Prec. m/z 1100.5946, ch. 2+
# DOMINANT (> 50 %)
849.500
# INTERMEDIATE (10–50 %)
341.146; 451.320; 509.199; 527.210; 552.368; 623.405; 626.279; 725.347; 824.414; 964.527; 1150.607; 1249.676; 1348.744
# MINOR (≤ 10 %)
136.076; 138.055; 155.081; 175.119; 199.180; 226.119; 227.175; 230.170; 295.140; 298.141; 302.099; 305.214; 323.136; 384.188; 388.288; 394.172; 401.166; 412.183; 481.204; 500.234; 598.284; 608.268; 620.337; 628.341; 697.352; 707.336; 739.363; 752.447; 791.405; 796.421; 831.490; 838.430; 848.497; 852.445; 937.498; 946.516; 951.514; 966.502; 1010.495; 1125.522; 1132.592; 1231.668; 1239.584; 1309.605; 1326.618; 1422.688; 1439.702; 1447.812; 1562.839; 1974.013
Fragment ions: y1 at 451.32, y2 at 552.37, y3 at 623.41, y4 at 752.45, y5 at 849.50, y6 at 964.53, y7 at 1150.61, y8 at 1249.68, y9 at 1348.74, y10 at 1447.81, y11 at 1562.84, y16 at 1974.01, b2 at 227.18, b9 at 852.45, b10 at 951.51, y5-H2O at 831.49, y6-H2O at 946.52, y7-H2O at 1132.59, y8-H2O at 1231.67, b7-H2O at 620.34, a2 at 199.18, int(PG) at 155.08, int(PGA) at 226.12, int(PEA) at 298.14, int(DAD) at 302.10, int(PGAD) at 341.15, int(DADV) at 401.17, int(PGADA) at 412.18, int(PGADAD) at 527.21, intact tag at 305.21
Hits: {"IIPGADADVVVWDPEATK[+304.2071]": "99%"}
Modified residues: a TMTpro tag on K18; Calculated monoisotopic mass: 2199.1748 Da; Explained intensity: 65%; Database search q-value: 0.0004; From protein: Dihydropyrimidinase-related protein 5 (Dpysl5, Q9JHU0); Protein positions: 394-411; Organism: Rattus norvegicus

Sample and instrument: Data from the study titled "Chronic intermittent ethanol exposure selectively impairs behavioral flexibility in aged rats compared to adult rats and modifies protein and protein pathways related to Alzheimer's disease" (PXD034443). The sample originates from Rattus norvegicus. The sample: material: hippocampus; time: young adult (8 weeks old at start); tmt mix: ethanol gavage and water gavage rats; fraction: 17. The sample was digested using trypsin. Acquired on Q Exactive HF.